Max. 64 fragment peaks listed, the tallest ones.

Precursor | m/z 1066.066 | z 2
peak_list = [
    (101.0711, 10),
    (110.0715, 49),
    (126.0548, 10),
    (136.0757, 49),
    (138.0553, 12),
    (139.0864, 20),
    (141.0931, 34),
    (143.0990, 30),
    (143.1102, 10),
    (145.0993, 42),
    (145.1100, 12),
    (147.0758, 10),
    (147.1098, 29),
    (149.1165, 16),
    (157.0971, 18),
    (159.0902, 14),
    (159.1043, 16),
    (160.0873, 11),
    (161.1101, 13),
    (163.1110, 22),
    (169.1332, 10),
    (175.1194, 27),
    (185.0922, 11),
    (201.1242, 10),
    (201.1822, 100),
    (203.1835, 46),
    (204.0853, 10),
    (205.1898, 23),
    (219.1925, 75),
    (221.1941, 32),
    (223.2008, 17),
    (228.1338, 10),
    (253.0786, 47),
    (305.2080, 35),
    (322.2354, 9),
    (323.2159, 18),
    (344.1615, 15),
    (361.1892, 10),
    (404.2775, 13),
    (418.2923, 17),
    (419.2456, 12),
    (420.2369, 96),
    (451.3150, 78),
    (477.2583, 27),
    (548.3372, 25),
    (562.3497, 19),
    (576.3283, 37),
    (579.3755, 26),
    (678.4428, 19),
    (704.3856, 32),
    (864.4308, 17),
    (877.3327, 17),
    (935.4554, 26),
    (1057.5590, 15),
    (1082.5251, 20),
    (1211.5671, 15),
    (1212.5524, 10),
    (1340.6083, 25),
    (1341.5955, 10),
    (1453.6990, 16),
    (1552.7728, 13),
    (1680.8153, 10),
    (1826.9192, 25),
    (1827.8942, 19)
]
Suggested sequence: (itraq8)-EERESM(ox)Q(deam)ELVQK(itraq8), 0.98
Modifications: an iTRAQ 8-plex tag on the N-terminus, oxidation on M6, deamidation on Q7 and an iTRAQ 8-plex tag on K12
Calculated monoisotopic mass: 2130.1088 Da
Share of listed intensity explained: 19%
Cleavages seen: 7 of 11
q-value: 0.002
Neutral mass: 2130.117 Da
Order not fixed by the main ion series: E1-S5
Identified fragments:
| m/z | ion |
|---|---|
| 101.07 | immonium Q |
| 451.32 | y1 |
| 562.35 | y2-NH3 |
| 579.38 | y2 |
| 678.44 | y3 |
| 935.46 | b5 |
| 1057.56 | precursor-NH3++ |
| 1082.53 | b6 |
| 1211.57 | b7 |
| 1340.61 | b8 |
| 1453.70 | b9 |
| 1552.77 | b10 |
| 1680.82 | b11 |

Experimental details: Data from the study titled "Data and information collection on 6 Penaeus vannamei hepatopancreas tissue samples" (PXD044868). Sample from Penaeus vannamei. Recorded for this sample: material: hepatopancreas; treatment: white spot syndrome virus infection; time: 12 h post infection. Enzyme: trypsin. Data acquired on Q Exactive HF.